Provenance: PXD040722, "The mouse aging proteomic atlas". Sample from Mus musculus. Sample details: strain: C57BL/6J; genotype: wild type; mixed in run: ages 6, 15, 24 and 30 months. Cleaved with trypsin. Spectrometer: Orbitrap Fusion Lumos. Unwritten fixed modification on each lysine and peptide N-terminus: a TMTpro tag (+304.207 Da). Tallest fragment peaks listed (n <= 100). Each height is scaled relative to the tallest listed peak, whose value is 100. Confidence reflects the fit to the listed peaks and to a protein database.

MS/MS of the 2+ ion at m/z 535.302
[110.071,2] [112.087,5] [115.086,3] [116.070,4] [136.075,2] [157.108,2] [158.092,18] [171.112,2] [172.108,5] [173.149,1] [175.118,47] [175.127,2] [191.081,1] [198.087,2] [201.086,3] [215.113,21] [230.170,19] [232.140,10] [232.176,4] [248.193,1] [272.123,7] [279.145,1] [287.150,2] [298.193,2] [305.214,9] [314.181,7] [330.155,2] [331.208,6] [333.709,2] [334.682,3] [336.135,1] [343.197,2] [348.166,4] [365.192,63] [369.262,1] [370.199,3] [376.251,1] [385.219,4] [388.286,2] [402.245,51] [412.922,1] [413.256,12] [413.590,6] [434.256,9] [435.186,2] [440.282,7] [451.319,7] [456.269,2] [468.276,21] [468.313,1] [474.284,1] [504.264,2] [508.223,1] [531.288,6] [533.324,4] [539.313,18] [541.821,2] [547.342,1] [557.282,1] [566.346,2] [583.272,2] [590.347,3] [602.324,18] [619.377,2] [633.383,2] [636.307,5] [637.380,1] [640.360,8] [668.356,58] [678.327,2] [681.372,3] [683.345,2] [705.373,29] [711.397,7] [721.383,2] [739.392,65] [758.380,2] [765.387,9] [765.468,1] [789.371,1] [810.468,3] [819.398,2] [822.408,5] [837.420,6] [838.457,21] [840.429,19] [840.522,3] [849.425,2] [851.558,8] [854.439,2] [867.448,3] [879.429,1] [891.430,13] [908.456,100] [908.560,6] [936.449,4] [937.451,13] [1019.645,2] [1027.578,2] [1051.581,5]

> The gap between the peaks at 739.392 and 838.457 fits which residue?
The gap equals 99.065 and corresponds to valine (V), which has a residue mass of 99.068.

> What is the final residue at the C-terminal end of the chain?
Arginine, R.

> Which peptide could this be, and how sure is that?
{"YAEAVGR": "99%"}

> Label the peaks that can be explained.
y1 = 175.118; y2 = 232.140; y3 = 331.208; y4 = 402.245; y5 = 531.288; y6 = 602.324; b1 = 468.276; b2 = 539.313; b3 = 668.356; b4 = 739.392; b5 = 838.457; y1-18 = 157.108; y1-17 = 158.092; y2-17 = 215.113; y3-17 = 314.181; y4-17 = 385.219; b4-18 = 721.383; a1 = 440.282; a3 = 640.360; a4 = 711.397; a5 = 810.468; internal AV = 171.112; internal AE = 201.086; internal AEA = 272.123; imm(R-17) = 112.087; imm(Y) = 136.075; cleaved tag = 305.214

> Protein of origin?
Phosphoglycerate kinase 1 (Pgk1, P09411), residues 324 to 330.

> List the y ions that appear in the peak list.
y1, y2, y3, y4, y5 and y6.

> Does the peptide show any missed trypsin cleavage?
None present.

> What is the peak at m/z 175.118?
Identity of m/z 175.118: y1 - the last residue (R), charge 1+.